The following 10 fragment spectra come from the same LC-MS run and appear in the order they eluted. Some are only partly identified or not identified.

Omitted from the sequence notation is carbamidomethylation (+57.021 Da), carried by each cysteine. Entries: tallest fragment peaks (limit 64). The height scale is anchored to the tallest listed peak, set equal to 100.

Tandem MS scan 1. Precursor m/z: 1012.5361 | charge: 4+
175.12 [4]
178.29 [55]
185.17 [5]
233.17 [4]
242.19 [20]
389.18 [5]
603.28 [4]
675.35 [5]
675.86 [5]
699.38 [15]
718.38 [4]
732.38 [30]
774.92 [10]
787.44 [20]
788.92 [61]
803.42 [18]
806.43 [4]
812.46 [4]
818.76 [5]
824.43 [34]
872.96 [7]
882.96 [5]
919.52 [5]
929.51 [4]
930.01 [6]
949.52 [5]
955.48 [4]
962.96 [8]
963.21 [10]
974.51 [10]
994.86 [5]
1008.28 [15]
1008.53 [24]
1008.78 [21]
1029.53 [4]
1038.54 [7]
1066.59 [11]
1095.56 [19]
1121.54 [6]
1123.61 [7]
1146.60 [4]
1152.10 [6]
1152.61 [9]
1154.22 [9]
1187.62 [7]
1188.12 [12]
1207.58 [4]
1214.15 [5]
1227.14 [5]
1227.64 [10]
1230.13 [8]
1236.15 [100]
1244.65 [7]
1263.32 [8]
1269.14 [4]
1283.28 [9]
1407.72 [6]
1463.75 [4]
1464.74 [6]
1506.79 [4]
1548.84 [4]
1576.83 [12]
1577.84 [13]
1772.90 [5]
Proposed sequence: LFLTHGHLFGPENLPALNQNDVLVYGHTHLPVAEQR, 0.99
Formula: C185H280N52O51
Calculated mass: 4046.0915 Da
Explained intensity: 67%
Bonds covered: 19 of 35
Residues the ladder does not order: L1-H7, P11-E12, P15-A16, N20-L23, H27-T28, P31-Q35
Peak annotations:
175.12 [4] y1
178.29 [55] ?
185.17 [5] ?
233.17 [4] a2
242.19 [20] ?
389.18 [5] ?
603.28 [4] ?
675.35 [5] b12++
675.86 [5] b12++ 13C
699.38 [15] y6
718.38 [4] ?
732.38 [30] b13++
774.92 [10] ?
787.44 [20] ?
788.92 [61] b14++
803.42 [18] ?
806.43 [4] b7
812.46 [4] y7
818.76 [5] ?
824.43 [34] y22+++
872.96 [7] b16++
882.96 [5] ?
919.52 [5] b8
929.51 [4] b17++
930.01 [6] b17++ 13C
949.52 [5] y8
955.48 [4] ?
962.96 [8] ?
963.21 [10] ?
974.51 [10] y17++
994.86 [5] ?
1008.28 [15] precursor-NH3++++
1008.53 [24] precursor-NH3++++ 13C
1008.78 [21] precursor-NH3++++ 13C2
1029.53 [4] y18-H2O++
1038.54 [7] y18++
1066.59 [11] b9
1095.56 [19] y19++
1121.54 [6] ?
1123.61 [7] b10
1146.60 [4] ?
1152.10 [6] y20++
1152.61 [9] y20++ 13C
1154.22 [9] ?
1187.62 [7] y10
1188.12 [12] ?
1207.58 [4] ?
1214.15 [5] ?
1227.14 [5] y22-H2O++
1227.64 [10] y11-NH3
1230.13 [8] ?
1236.15 [100] y22++
1244.65 [7] y11
1263.32 [8] ?
1269.14 [4] ?
1283.28 [9] ?
1407.72 [6] y12
1463.75 [4] b13
1464.74 [6] b13 13C
1506.79 [4] y13
1548.84 [4] a14
1576.83 [12] b14
1577.84 [13] b14 13C
1772.90 [5] ?

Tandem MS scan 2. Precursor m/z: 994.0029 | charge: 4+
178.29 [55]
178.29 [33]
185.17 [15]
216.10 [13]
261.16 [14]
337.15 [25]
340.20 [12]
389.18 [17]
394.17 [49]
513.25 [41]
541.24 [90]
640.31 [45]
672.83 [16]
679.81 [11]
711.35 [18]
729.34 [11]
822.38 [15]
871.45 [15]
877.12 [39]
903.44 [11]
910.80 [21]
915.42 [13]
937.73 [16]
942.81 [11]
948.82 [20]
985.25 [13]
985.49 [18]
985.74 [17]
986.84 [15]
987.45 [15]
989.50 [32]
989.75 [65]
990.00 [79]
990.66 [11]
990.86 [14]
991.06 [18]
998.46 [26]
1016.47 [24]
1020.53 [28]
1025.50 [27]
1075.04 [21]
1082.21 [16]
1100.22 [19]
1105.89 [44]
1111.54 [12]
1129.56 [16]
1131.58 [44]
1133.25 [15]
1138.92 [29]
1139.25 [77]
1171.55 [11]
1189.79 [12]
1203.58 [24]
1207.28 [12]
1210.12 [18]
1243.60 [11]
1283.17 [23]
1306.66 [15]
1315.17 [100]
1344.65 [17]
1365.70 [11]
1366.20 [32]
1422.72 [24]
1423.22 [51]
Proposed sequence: EPQGFVADATINTPNGVLVASGKHEDM[Oxidation]YTAINELINK, 0.90
Formula: C173H274N46O59S
Calculated mass: 3971.9575 Da
Explained intensity: 68%
Bonds covered: 12 of 36
Residues the ladder does not order: E1-F5, D8-A9, P14-V17, A20-I35, N36-K37
Peak annotations:
178.29 [55] ?
178.29 [33] ?
185.17 [15] ?
216.10 [13] internal NT
261.16 [14] y2
337.15 [25] b3-H2O
340.20 [12] ?
389.18 [17] ?
394.17 [49] b4-H2O
513.25 [41] ?
541.24 [90] b5-H2O
640.31 [45] b6-H2O
672.83 [16] ?
679.81 [11] ?
711.35 [18] b7-H2O
729.34 [11] ?
822.38 [15] ?
871.45 [15] ?
877.12 [39] y24+++
903.44 [11] ?
910.80 [21] y25+++
915.42 [13] b9
937.73 [16] ?
942.81 [11] ?
948.82 [20] y26+++
985.25 [13] ?
985.49 [18] ?
985.74 [17] ?
986.84 [15] ?
987.45 [15] ?
989.50 [32] precursor-H2O++++
989.75 [65] precursor-NH3++++
990.00 [79] precursor-NH3++++ 13C
990.66 [11] ?
990.86 [14] ?
991.06 [18] ?
998.46 [26] b10-H2O
1016.47 [24] b10
1020.53 [28] ?
1025.50 [27] y18++
1075.04 [21] y19++
1082.21 [16] y30+++
1100.22 [19] ?
1105.89 [44] y31+++
1111.54 [12] b11-H2O
1129.56 [16] b11
1131.58 [44] y20++
1133.25 [15] ?
1138.92 [29] y32+++
1139.25 [77] y32+++ 13C
1171.55 [11] ?
1189.79 [12] ?
1203.58 [24] ?
1207.28 [12] ?
1210.12 [18] ?
1243.60 [11] b12
1283.17 [23] y24-CH4SO++
1306.66 [15] y24-NH3++
1315.17 [100] y24++
1344.65 [17] b13
1365.70 [11] y25++
1366.20 [32] y25++ 13C
1422.72 [24] y26++
1423.22 [51] y26++ 13C

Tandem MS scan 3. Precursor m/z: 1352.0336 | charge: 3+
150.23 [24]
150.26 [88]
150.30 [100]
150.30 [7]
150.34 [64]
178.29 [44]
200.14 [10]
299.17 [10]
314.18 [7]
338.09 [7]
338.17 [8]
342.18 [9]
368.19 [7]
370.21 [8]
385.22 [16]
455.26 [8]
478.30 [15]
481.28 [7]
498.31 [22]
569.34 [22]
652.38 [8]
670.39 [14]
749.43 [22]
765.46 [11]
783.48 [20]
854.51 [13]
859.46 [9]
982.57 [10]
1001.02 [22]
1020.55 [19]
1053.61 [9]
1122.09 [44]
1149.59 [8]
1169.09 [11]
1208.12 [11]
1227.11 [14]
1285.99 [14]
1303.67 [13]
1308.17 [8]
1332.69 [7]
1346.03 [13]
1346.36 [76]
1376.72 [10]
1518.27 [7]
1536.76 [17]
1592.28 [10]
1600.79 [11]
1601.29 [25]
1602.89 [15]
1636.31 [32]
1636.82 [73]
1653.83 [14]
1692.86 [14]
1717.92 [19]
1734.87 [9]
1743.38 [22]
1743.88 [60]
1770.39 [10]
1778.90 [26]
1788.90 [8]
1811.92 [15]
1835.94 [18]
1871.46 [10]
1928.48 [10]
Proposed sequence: AKNALATIAQAQEESLGDNKPADDLLNLEGVDRDLAFK, 0.99
Formula: C174H285N49O62
Calculated mass: 4053.0655 Da
Explained intensity: 64%
Bonds covered: 21 of 37
Residues the ladder does not order: A1-K2, Q12-E14, S15-L16, G17-D18, N19-K20, P21-D23, N27-L28, G30-D32, R33-D34, L35-K38
Peak annotations:
150.23 [24] ?
150.26 [88] ?
150.30 [100] ?
150.30 [7] ?
150.34 [64] ?
178.29 [44] ?
200.14 [10] b2
299.17 [10] internal NAL
314.18 [7] b3
338.09 [7] ?
338.17 [8] ?
342.18 [9] ?
368.19 [7] b4-NH3
370.21 [8] internal NALA
385.22 [16] b4
455.26 [8] ?
478.30 [15] y4
481.28 [7] b5-NH3
498.31 [22] b5
569.34 [22] b6
652.38 [8] b7-H2O
670.39 [14] b7
749.43 [22] y6
765.46 [11] b8-H2O
783.48 [20] b8
854.51 [13] b9
859.46 [9] y15++
982.57 [10] b10
1001.02 [22] y18++
1020.55 [19] y9
1053.61 [9] b11
1122.09 [44] y20++
1149.59 [8] y10
1169.09 [11] b23++
1208.12 [11] y22++
1227.11 [14] ?
1285.99 [14] ?
1303.67 [13] ?
1308.17 [8] y24++
1332.69 [7] ?
1346.03 [13] precursor-H2O+++
1346.36 [76] precursor-NH3+++
1376.72 [10] y12
1518.27 [7] ?
1536.76 [17] y28++
1592.28 [10] y29-NH3++
1600.79 [11] y29++
1601.29 [25] y29++ 13C
1602.89 [15] y14
1636.31 [32] y30++
1636.82 [73] y30++ 13C
1653.83 [14] ?
1692.86 [14] y31++
1717.92 [19] y15
1734.87 [9] y32-NH3++
1743.38 [22] y32++
1743.88 [60] y32++ 13C
1770.39 [10] y33-NH3++
1778.90 [26] y33++
1788.90 [8] b34++
1811.92 [15] b18
1835.94 [18] ?
1871.46 [10] ?
1928.48 [10] ?

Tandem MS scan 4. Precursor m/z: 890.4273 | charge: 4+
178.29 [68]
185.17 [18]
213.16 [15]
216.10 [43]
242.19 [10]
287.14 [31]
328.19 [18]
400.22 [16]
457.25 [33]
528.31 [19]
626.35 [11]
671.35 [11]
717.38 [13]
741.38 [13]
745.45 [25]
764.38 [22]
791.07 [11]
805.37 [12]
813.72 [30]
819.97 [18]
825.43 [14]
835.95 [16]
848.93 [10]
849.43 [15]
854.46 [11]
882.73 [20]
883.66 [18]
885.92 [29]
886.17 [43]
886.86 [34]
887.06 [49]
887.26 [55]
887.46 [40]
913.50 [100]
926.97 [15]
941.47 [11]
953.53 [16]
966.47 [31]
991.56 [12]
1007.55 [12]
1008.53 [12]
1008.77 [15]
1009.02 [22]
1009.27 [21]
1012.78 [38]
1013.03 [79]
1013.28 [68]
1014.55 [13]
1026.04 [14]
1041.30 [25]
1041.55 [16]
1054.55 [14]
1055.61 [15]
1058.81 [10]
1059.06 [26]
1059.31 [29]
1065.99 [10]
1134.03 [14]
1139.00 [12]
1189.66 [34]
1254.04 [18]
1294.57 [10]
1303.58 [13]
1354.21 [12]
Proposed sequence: LVDVAQDLVVTEDDCGTHEGIMM[Oxidation]TPVIEGGDVK, 0.50 or LVDVAQDLVVTEDDCGTHEGIM[Oxidation]MTPVIEGGDVK, 0.40
Peak annotations for the leading candidate:
178.29 [68] ?
185.17 [18] a2
213.16 [15] b2
216.10 [43] ?
242.19 [10] ?
287.14 [31] ?
328.19 [18] b3
400.22 [16] y4-H2O
457.25 [33] y9++
528.31 [19] ?
626.35 [11] b6
671.35 [11] ?
717.38 [13] y7
741.38 [13] b7
745.45 [25] ?
764.38 [22] ?
791.07 [11] ?
805.37 [12] ?
813.72 [30] ?
819.97 [18] ?
825.43 [14] ?
835.95 [16] ?
848.93 [10] ?
849.43 [15] ?
854.46 [11] b8
882.73 [20] ?
883.66 [18] ?
885.92 [29] precursor-H2O++++
886.17 [43] precursor-NH3++++
886.86 [34] ?
887.06 [49] ?
887.26 [55] ?
887.46 [40] ?
913.50 [100] y9
926.97 [15] ?
941.47 [11] ?
953.53 [16] b9
966.47 [31] ?
991.56 [12] ?
1007.55 [12] ?
1008.53 [12] ?
1008.77 [15] ?
1009.02 [22] ?
1009.27 [21] ?
1012.78 [38] ?
1013.03 [79] ?
1013.28 [68] ?
1014.55 [13] y10
1026.04 [14] ?
1041.30 [25] ?
1041.55 [16] ?
1054.55 [14] ?
1055.61 [15] ?
1058.81 [10] ?
1059.06 [26] ?
1059.31 [29] ?
1065.99 [10] ?
1134.03 [14] b21++
1139.00 [12] y21++
1189.66 [34] ?
1254.04 [18] y23++
1294.57 [10] y24-H2O++
1303.58 [13] y24++
1354.21 [12] ?

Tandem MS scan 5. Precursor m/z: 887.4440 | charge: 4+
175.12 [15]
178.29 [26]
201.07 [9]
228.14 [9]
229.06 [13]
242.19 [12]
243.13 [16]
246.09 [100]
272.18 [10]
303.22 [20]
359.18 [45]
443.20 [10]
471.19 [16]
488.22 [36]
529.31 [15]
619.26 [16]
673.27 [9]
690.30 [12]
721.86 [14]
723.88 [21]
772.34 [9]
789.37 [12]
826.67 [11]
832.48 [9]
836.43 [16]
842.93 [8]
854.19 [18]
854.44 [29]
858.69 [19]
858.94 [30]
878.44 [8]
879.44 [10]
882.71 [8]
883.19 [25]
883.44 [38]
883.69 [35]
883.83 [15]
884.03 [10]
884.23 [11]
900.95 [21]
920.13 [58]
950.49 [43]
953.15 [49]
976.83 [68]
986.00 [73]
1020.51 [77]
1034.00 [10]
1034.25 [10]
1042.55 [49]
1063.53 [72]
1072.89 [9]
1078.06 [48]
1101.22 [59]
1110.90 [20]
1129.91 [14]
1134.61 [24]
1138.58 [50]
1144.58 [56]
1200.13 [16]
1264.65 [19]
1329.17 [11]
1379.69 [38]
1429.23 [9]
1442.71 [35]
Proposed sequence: MNLEMAVTEEMLAIAVETKPHFCCLVPEKR, 0.99
Formula: C153H252N40O46S5
Calculated mass: 3545.7213 Da
Explained intensity: 74%
Bonds covered: 20 of 29
Residues the ladder does not order: M1-N2, T18-K19, P20-V26, P27-E28
Peak annotations:
175.12 [15] y1
178.29 [26] ?
201.07 [9] ?
228.14 [9] internal NL
229.06 [13] b2-NH3
242.19 [12] ?
243.13 [16] internal LE
246.09 [100] b2
272.18 [10] ?
303.22 [20] y2
359.18 [45] b3
443.20 [10] ?
471.19 [16] b4-NH3
488.22 [36] b4
529.31 [15] y4
619.26 [16] b5
673.27 [9] b6-NH3
690.30 [12] b6
721.86 [14] y11++
723.88 [21] ?
772.34 [9] b7-NH3
789.37 [12] b7
826.67 [11] ?
832.48 [9] ?
836.43 [16] y13++
842.93 [8] ?
854.19 [18] ?
854.44 [29] ?
858.69 [19] ?
858.94 [30] ?
878.44 [8] ?
879.44 [10] ?
882.71 [8] ?
883.19 [25] precursor-NH3++++
883.44 [38] precursor-NH3++++ 13C
883.69 [35] precursor-NH3++++ 13C2
883.83 [15] ?
884.03 [10] ?
884.23 [11] ?
900.95 [21] y14++
920.13 [58] y23+++
950.49 [43] y15++
953.15 [49] y24+++
976.83 [68] y25+++
986.00 [73] y16++
1020.51 [77] y26+++
1034.00 [10] ?
1034.25 [10] ?
1042.55 [49] y17++
1063.53 [72] y27+++
1072.89 [9] ?
1078.06 [48] y18++
1101.22 [59] y28+++
1110.90 [20] ?
1129.91 [14] ?
1134.61 [24] y19++
1138.58 [50] ?
1144.58 [56] ?
1200.13 [16] y20++
1264.65 [19] y21++
1329.17 [11] y22++
1379.69 [38] y23++
1429.23 [9] y24++
1442.71 [35] y11

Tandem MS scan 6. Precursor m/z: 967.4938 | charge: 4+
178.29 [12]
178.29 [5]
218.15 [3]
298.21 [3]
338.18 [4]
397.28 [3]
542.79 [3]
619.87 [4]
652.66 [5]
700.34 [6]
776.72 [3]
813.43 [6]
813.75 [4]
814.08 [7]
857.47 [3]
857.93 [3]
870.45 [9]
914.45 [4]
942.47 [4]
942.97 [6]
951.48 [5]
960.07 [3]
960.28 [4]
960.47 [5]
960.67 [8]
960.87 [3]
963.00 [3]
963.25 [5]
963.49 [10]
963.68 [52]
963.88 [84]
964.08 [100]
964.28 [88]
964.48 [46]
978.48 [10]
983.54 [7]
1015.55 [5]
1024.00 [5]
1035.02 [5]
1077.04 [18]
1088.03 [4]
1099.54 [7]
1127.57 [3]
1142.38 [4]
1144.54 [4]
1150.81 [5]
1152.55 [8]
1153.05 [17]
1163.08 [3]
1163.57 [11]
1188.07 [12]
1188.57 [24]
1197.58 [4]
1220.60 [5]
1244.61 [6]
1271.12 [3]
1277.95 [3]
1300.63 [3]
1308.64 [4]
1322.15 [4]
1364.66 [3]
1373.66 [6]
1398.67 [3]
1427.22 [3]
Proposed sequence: LAIVSTSNAGTPLTTDATPLLTVDVWEHAYYIDYR, 0.90
Formula: C176H268N42O56
Calculated mass: 3865.9414 Da
Explained intensity: 10%
Bonds covered: 10 of 34
Residues the ladder does not order: L1-I3, S5-A9, G10-T11, P12-T14, P19-D33, Y34-R35
Peak annotations:
178.29 [12] ?
178.29 [5] ?
218.15 [3] ?
298.21 [3] b3
338.18 [4] y2
397.28 [3] b4
542.79 [3] ?
619.87 [4] ?
652.66 [5] ?
700.34 [6] ?
776.72 [3] ?
813.43 [6] ?
813.75 [4] ?
814.08 [7] ?
857.47 [3] b9
857.93 [3] ?
870.45 [9] ?
914.45 [4] ?
942.47 [4] ?
942.97 [6] ?
951.48 [5] y24+++
960.07 [3] ?
960.28 [4] ?
960.47 [5] ?
960.67 [8] ?
960.87 [3] ?
963.00 [3] precursor-H2O++++
963.25 [5] precursor-NH3++++
963.49 [10] precursor-NH3++++ 13C
963.68 [52] ?
963.88 [84] ?
964.08 [100] ?
964.28 [88] ?
964.48 [46] ?
978.48 [10] ?
983.54 [7] ?
1015.55 [5] b11
1024.00 [5] ?
1035.02 [5] ?
1077.04 [18] y17++
1088.03 [4] ?
1099.54 [7] ?
1127.57 [3] y18++
1142.38 [4] ?
1144.54 [4] ?
1150.81 [5] ?
1152.55 [8] ?
1153.05 [17] ?
1163.08 [3] y19++
1163.57 [11] ?
1188.07 [12] ?
1188.57 [24] ?
1197.58 [4] ?
1220.60 [5] y20++
1244.61 [6] ?
1271.12 [3] y21++
1277.95 [3] ?
1300.63 [3] ?
1308.64 [4] ?
1322.15 [4] ?
1364.66 [3] ?
1373.66 [6] ?
1398.67 [3] ?
1427.22 [3] ?

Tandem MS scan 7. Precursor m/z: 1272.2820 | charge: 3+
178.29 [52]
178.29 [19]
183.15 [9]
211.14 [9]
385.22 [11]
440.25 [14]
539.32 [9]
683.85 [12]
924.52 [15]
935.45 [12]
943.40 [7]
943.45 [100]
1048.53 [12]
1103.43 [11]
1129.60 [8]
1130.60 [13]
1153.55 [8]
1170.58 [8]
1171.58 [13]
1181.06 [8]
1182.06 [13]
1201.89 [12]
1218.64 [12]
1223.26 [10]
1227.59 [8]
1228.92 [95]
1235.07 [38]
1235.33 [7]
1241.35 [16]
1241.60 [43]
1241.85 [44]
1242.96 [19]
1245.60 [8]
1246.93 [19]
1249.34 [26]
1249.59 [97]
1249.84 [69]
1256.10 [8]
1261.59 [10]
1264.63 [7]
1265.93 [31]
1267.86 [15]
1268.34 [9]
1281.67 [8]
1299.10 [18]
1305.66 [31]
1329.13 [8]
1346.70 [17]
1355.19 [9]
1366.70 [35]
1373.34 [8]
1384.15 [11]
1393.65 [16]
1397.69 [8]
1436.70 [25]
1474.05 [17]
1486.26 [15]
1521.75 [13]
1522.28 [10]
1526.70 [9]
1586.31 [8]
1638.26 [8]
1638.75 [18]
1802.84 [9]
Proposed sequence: YIADSNSALLGLQPEDWLDM[Oxidation]AEPVNIPGTSYQYK, 0.60
Peak annotations:
178.29 [52] ?
178.29 [19] ?
183.15 [9] ?
211.14 [9] ?
385.22 [11] ?
440.25 [14] ?
539.32 [9] ?
683.85 [12] y12++
924.52 [15] ?
935.45 [12] b9
943.40 [7] ?
943.45 [100] y8
1048.53 [12] b10
1103.43 [11] ?
1129.60 [8] ?
1130.60 [13] ?
1153.55 [8] y10-NH3
1170.58 [8] y10
1171.58 [13] ?
1181.06 [8] ?
1182.06 [13] ?
1201.89 [12] ?
1218.64 [12] b12
1223.26 [10] ?
1227.59 [8] ?
1228.92 [95] ?
1235.07 [38] y21++
1235.33 [7] ?
1241.35 [16] ?
1241.60 [43] ?
1241.85 [44] ?
1242.96 [19] ?
1245.60 [8] ?
1246.93 [19] ?
1249.34 [26] ?
1249.59 [97] ?
1249.84 [69] ?
1256.10 [8] ?
1261.59 [10] ?
1264.63 [7] ?
1265.93 [31] ?
1267.86 [15] ?
1268.34 [9] ?
1281.67 [8] ?
1299.10 [18] y22++
1305.66 [31] ?
1329.13 [8] ?
1346.70 [17] b13
1355.19 [9] ?
1366.70 [35] y12
1373.34 [8] ?
1384.15 [11] y24++
1393.65 [16] ?
1397.69 [8] ?
1436.70 [25] ?
1474.05 [17] ?
1486.26 [15] ?
1521.75 [13] ?
1522.28 [10] ?
1526.70 [9] ?
1586.31 [8] ?
1638.26 [8] ?
1638.75 [18] ?
1802.84 [9] ?

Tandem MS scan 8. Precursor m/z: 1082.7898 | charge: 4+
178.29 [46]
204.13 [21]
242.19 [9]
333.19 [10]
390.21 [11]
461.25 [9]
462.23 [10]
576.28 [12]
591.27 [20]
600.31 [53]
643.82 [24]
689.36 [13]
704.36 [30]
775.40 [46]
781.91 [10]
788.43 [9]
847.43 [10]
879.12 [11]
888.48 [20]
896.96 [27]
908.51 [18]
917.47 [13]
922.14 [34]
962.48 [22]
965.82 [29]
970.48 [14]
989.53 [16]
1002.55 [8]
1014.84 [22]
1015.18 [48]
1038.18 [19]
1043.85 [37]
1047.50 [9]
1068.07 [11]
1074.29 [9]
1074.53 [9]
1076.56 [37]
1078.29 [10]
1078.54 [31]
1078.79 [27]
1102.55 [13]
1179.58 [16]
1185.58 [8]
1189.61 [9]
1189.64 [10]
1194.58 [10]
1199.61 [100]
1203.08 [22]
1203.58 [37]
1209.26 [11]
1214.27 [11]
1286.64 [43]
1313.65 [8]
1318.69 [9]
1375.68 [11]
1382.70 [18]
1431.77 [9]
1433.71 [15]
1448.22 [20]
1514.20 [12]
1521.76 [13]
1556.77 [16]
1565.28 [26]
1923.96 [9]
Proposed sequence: HTSFQIKPEQYNIVGEHLLATLDEMFSPGQEVLDAWGK, 0.90
Formula: C196H295N49O60S
Calculated mass: 4327.1260 Da
Explained intensity: 57%
Bonds covered: 14 of 37
Residues the ladder does not order: H1-L19, A20-D23, G29-Q30, G37-K38
Peak annotations:
178.29 [46] ?
204.13 [21] y2
242.19 [9] internal IK
333.19 [10] ?
390.21 [11] y3
461.25 [9] y4
462.23 [10] ?
576.28 [12] y5
591.27 [20] ?
600.31 [53] y11++
643.82 [24] y12++
689.36 [13] y6
704.36 [30] ?
775.40 [46] ?
781.91 [10] ?
788.43 [9] y7
847.43 [10] ?
879.12 [11] b23+++
888.48 [20] ?
896.96 [27] ?
908.51 [18] ?
917.47 [13] y8
922.14 [34] b24+++
962.48 [22] ?
965.82 [29] b25+++
970.48 [14] ?
989.53 [16] ?
1002.55 [8] ?
1014.84 [22] b26+++
1015.18 [48] b26+++ 13C
1038.18 [19] ?
1043.85 [37] b27+++
1047.50 [9] y19++
1068.07 [11] ?
1074.29 [9] ?
1074.53 [9] ?
1076.56 [37] ?
1078.29 [10] precursor-H2O++++
1078.54 [31] precursor-NH3++++
1078.79 [27] precursor-NH3++++ 13C
1102.55 [13] y10
1179.58 [16] b10-NH3
1185.58 [8] ?
1189.61 [9] ?
1189.64 [10] ?
1194.58 [10] ?
1199.61 [100] y11
1203.08 [22] ?
1203.58 [37] ?
1209.26 [11] ?
1214.27 [11] ?
1286.64 [43] y12
1313.65 [8] b35+++
1318.69 [9] ?
1375.68 [11] b36+++
1382.70 [18] b24++
1431.77 [9] ?
1433.71 [15] y13
1448.22 [20] b25++
1514.20 [12] ?
1521.76 [13] b26++
1556.77 [16] b27-NH3++
1565.28 [26] b27++
1923.96 [9] ?

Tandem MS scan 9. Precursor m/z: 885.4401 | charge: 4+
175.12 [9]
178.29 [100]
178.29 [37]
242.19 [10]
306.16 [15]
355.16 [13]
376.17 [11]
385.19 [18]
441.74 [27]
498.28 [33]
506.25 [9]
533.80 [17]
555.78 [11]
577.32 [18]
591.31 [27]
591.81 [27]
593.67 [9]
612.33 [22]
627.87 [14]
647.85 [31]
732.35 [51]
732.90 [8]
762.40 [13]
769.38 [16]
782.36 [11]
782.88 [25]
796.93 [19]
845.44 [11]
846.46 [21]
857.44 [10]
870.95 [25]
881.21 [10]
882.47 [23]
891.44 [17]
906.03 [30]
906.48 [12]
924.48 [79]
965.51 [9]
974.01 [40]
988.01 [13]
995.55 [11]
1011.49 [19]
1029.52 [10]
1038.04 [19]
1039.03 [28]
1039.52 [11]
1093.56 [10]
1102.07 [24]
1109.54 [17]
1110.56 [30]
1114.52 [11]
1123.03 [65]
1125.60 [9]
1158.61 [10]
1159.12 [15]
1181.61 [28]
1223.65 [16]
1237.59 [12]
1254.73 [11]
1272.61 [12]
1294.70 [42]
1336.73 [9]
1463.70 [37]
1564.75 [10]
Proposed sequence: RGAPNCLLLADLPFMAYATPEQAFENAATVMR, 0.99
Formula: C156H244N42O46S3
Calculated mass: 3537.7207 Da
Explained intensity: 50%
Bonds covered: 16 of 31
Residues the ladder does not order: R1-L7, P13-A16, Y17-A18, P20-E21, A23-F24, N26-A27, A28-V30
Peak annotations:
175.12 [9] y1
178.29 [100] ?
178.29 [37] ?
242.19 [10] ?
306.16 [15] y2
355.16 [13] internal PEQ
376.17 [11] internal PFM
385.19 [18] b7++
441.74 [27] b8++
498.28 [33] b9++
506.25 [9] ?
533.80 [17] b10++
555.78 [11] ?
577.32 [18] y5
591.31 [27] b11++
591.81 [27] b11++ 13C
593.67 [9] ?
612.33 [22] ?
627.87 [14] ?
647.85 [31] b12++
732.35 [51] y13++
732.90 [8] ?
762.40 [13] y7
769.38 [16] b7
782.36 [11] ?
782.88 [25] y14++
796.93 [19] ?
845.44 [11] ?
846.46 [21] ?
857.44 [10] ?
870.95 [25] b16++
881.21 [10] ?
882.47 [23] b8
891.44 [17] y8
906.03 [30] ?
906.48 [12] ?
924.48 [79] ?
965.51 [9] ?
974.01 [40] ?
988.01 [13] b18++
995.55 [11] b9
1011.49 [19] ?
1029.52 [10] b19-H2O++
1038.04 [19] ?
1039.03 [28] ?
1039.52 [11] ?
1093.56 [10] ?
1102.07 [24] ?
1109.54 [17] y10
1110.56 [30] ?
1114.52 [11] y20-NH3++
1123.03 [65] y20++
1125.60 [9] ?
1158.61 [10] ?
1159.12 [15] ?
1181.61 [28] b11
1223.65 [16] ?
1237.59 [12] y11
1254.73 [11] ?
1272.61 [12] y23++
1294.70 [42] b12
1336.73 [9] ?
1463.70 [37] y13
1564.75 [10] y14
Likely interfering peptide: VLDHQDVFGVLLQQVGTTGEIHDYTALISELK [z=4] - 1011.49 = b9 | 1110.56 = b10 | 1223.65 = b11 | 1336.73 = b12

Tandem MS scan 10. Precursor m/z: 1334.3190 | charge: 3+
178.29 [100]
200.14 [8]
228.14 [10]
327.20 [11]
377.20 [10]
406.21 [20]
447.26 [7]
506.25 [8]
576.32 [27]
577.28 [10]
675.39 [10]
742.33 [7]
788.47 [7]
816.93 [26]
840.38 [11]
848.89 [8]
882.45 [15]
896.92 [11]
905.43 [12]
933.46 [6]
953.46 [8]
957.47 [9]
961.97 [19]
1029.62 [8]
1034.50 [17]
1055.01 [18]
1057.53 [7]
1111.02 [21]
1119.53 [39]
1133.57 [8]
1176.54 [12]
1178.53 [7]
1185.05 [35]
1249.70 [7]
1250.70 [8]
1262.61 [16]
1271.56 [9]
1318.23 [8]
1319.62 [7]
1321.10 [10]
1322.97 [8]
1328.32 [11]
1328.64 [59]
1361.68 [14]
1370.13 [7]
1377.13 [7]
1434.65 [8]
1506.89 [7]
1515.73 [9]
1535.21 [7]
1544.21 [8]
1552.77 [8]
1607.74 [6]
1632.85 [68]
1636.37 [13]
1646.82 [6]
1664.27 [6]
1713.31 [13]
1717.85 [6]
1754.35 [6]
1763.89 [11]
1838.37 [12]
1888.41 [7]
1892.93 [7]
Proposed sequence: QVVPDYEHLHDAYELLWEMPGNDGYLQLVGIMQK, 0.90
Formula: C182H270N44O54S2
Calculated mass: 3999.9175 Da
Explained intensity: 57%
Bonds covered: 14 of 33
Residues the ladder does not order: Q1-V2, P4-E14, P20-D23, G24-Y25, L26-Q27, G30-I31, M32-K34
Peak annotations:
178.29 [100] ?
200.14 [8] a2
228.14 [10] b2
327.20 [11] b3
377.20 [10] ?
406.21 [20] y3
447.26 [7] ?
506.25 [8] ?
576.32 [27] y5
577.28 [10] ?
675.39 [10] y6
742.33 [7] ?
788.47 [7] y7
816.93 [26] y15++
840.38 [11] b14-NH3++
848.89 [8] b14++
882.45 [15] y16++
896.92 [11] b15-NH3++
905.43 [12] b15++
933.46 [6] ?
953.46 [8] b16-NH3++
957.47 [9] ?
961.97 [19] b16++
1029.62 [8] y9
1034.50 [17] ?
1055.01 [18] b17++
1057.53 [7] ?
1111.02 [21] b18-NH3++
1119.53 [39] b18++
1133.57 [8] ?
1176.54 [12] b19-NH3++
1178.53 [7] ?
1185.05 [35] b19++
1249.70 [7] y11
1250.70 [8] y11 13C
1262.61 [16] ?
1271.56 [9] ?
1318.23 [8] ?
1319.62 [7] ?
1321.10 [10] ?
1322.97 [8] ?
1328.32 [11] precursor-H2O+++
1328.64 [59] precursor-NH3+++
1361.68 [14] ?
1370.13 [7] ?
1377.13 [7] ?
1434.65 [8] ?
1506.89 [7] ?
1515.73 [9] ?
1535.21 [7] ?
1544.21 [8] ?
1552.77 [8] ?
1607.74 [6] ?
1632.85 [68] y15
1636.37 [13] ?
1646.82 [6] ?
1664.27 [6] ?
1713.31 [13] b29++
1717.85 [6] ?
1754.35 [6] ?
1763.89 [11] y16
1838.37 [12] ?
1888.41 [7] ?
1892.93 [7] y17

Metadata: The sample was sourced from Escherichia coli. The protease here was trypsin. Precursors were fragmented using HCD; instrument: Orbitrap Fusion Lumos.